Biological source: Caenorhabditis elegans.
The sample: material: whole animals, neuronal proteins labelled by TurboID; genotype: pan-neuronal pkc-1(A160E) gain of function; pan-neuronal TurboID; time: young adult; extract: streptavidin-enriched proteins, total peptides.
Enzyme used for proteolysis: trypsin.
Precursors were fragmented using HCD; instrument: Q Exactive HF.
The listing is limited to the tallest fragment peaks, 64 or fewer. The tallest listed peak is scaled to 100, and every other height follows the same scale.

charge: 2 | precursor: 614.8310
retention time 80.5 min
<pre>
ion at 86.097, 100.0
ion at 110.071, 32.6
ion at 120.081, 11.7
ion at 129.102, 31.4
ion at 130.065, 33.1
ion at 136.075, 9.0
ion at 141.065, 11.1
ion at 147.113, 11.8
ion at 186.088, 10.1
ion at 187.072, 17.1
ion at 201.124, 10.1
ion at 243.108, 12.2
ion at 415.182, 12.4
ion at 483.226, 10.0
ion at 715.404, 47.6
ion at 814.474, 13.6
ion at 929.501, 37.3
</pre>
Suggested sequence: ADLDVVNQNIK [near certain]
Elemental formula: C52H89N15O19; Cleavages seen: 5 of 10; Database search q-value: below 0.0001; Precursor neutral mass: 1227.647 Da
Interpreted peaks:
| m/z | ion |
|---|---|
| 86.097 | immonium L/I |
| 129.102 | y1-H2O |
| 147.113 | y1 |
| 187.072 | b2 |
| 243.108 | internal NQ |
| 415.182 | b4 |
| 715.404 | y6 |
| 814.474 | y7 |
| 929.501 | y8 |